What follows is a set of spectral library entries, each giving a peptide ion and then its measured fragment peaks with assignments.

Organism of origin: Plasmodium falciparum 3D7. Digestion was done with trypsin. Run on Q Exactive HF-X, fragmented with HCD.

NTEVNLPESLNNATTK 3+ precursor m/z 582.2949
129.103	78	y1-H2O
131.071	67	?
136.076	58	?
149.081	50	?
173.129	51	SL-CO internal
185.165	100	?
201.123	38	SL internal
213.160	40	?
216.098	65	b2
223.117	24	?
227.103	50	PE internal
248.161	25	y2
314.135	18	PES internal
325.152	20	EVN-H2O internal
327.130	25	b3-H2O
343.161	21	EVN internal
345.141	29	b3
349.208	25	y3
420.245	10	y4
426.197	16	b4-H2O
444.210	21	b4
534.290	21	y5
537.776	33	y10²⁺
558.253	21	b5
636.313	28	?
648.332	76	y6
654.312	35	b6-NH3
671.336	45	b6
731.912	9	?
732.405	18	?
745.904	13	?
761.407	24	y7
767.889	9	?
848.451	86	y8
951.465	10	?
959.484	10	y9-H2O
977.477	38	?
978.502	26	?
1056.504	9	?
1074.537	52	y10
How sure: confident

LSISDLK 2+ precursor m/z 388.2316
57.034	14	?
75.045	23	?
84.082	15	Imm-K-NH3
86.097	100	Imm-L/I
87.045	4	?
129.055	25	?
129.103	15	y1-H2O
131.071	38	?
149.037	14	?
149.081	34	?
173.129	22	a2
201.124	19	b2
205.107	13	?
214.890	6	?
223.118	13	y4-NH3²⁺
241.083	4	?
260.197	22	y2
314.163	9	?
316.152	8	ISD internal
355.073	10	?
371.199	5	?
401.240	3	b4
403.181	7	SISD internal
446.274	2	?
462.259	13	y4
498.271	2	?
504.256	2	?
575.341	13	y5
662.375	20	y6
How sure: probable

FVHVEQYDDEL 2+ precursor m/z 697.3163
102.056	41	Imm-E
129.103	67	?
132.103	42	y1
136.076	76	Imm-Y
143.119	100	?
171.114	49	?
214.878	24	?
223.119	16	?
243.135	33	y2-H2O
245.079	25	?
286.141	37	?
316.117	7	?
360.104	8	DDE internal
384.206	44	b3
394.125	7	YDD internal
429.713	7	?
455.282	7	a4
483.275	24	b4
604.357	9	?
612.317	26	b5
733.390	11	?
740.375	34	b6
779.428	8	?
804.430	12	?
887.368	7	?
903.436	9	b7
904.463	6	?
905.482	24	?
906.490	24	?
980.536	11	?
1018.482	14	?
1034.524	9	?
1035.526	14	?
1105.553	8	?
1106.558	11	?
1107.558	12	?
1133.497	22	b9
1221.585	23	?
1222.596	25	?
1262.536	10	b10
How sure: confident

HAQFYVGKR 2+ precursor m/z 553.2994
84.045	6	Imm-Q-NH3
84.082	12	Imm-K-NH3
86.097	17	?
110.072	100	Imm-H
129.103	24	?
173.129	27	?
175.120	44	y1
181.109	29	a2
185.166	20	?
201.125	17	?
209.104	69	b2
214.054	11	?
214.811	14	?
219.150	10	?
249.092	10	?
319.151	15	b3-H2O
330.149	6	?
404.192	12	?
418.233	10	?
430.707	10	?
436.192	6	?
453.713	10	?
495.723	6	?
504.239	11	?
517.278	19	?
517.724	9	?
614.291	6	?
622.373	11	y5
631.315	33	?
742.350	12	?
748.392	7	?
759.378	42	?
769.437	17	y6
831.427	7	?
842.408	18	?
895.419	12	?
897.495	41	y7
906.406	18	?
968.539	36	y8
1007.473	6	?
How sure: confident

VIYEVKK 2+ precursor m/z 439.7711
70.066	11	?
72.082	100	Imm-V
75.045	8	?
84.082	30	Imm-K-NH3
86.097	60	Imm-L/I
88.040	7	?
128.071	16	?
129.103	66	y1-H2O
130.087	15	y1-NH3
147.113	15	y1
156.077	16	?
185.165	68	a2
213.160	17	b2
215.335	23	?
244.166	21	?
256.155	22	?
274.165	17	?
292.044	14	?
318.192	12	?
330.194	10	?
340.198	15	?
348.202	21	?
366.081	22	?
374.279	7	y3
404.229	14	?
410.241	9	?
422.244	83	?
448.234	8	?
533.516	5	?
562.260	14	?
563.261	14	?
612.316	7	?
626.315	5	?
636.320	12	?
666.381	27	y5
779.464	7	y6
How sure: probable